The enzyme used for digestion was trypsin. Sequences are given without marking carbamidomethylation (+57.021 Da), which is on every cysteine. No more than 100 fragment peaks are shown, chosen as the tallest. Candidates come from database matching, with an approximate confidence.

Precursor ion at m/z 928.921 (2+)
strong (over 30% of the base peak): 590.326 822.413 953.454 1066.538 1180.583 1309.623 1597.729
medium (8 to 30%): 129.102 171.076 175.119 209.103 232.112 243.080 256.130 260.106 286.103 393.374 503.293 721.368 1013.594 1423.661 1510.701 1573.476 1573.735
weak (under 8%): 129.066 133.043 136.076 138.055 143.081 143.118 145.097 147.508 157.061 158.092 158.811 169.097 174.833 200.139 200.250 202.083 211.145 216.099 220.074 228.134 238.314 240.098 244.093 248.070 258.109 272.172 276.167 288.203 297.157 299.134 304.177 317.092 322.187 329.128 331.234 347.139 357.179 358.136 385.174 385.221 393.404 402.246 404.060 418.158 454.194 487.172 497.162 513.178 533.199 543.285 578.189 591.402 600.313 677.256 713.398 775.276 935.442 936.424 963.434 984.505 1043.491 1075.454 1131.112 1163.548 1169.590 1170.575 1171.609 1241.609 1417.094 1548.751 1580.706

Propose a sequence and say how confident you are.
VCSSNENLMTMSTNIR (confidence 0.99)

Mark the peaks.
y8 953.454 | y7 822.413 | y10 1180.583 | y14 1597.729 | y9 1066.538 | y11 1309.623 | y5 590.326 | y13 1510.701 | y6 721.368 | y1 175.119 | b2 260.106 | y12 1423.661 | y4 503.293 | a2 232.112 | y14-NH3 1580.706 | b3 347.139 | y10-NH3 1163.548 | int. SN 202.083 | y3 402.246 | int. NL 228.134 | y2 288.203 | int. NEN 358.136 | int. NE 244.093 | y8-H2O 935.442 | int. CS 248.070 | y8-NH3 936.424 | b6 677.256 | immonium C(cam) 133.043 | int. TN 216.099 | int. CS-CO 220.074 | int. SSNE 418.158 | b3-H2O 329.128 | int. NL-CO 200.139 | int. ENL 357.179 | y3-NH3 385.221 | y1-NH3 158.092

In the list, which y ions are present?
y1, y2, y3, y4, y5, y6, y7, y8, y9, y10, y11, y12, y13 and y14.

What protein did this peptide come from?
dihydropyrimidinase (A0A3Q0KUM2), residues 548 to 563; number of other genes with the same peptide: 1.

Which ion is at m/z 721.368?
The ion observed at m/z 721.368 is y6. It represents the last 6 residues (MSTNIR), charge 1+.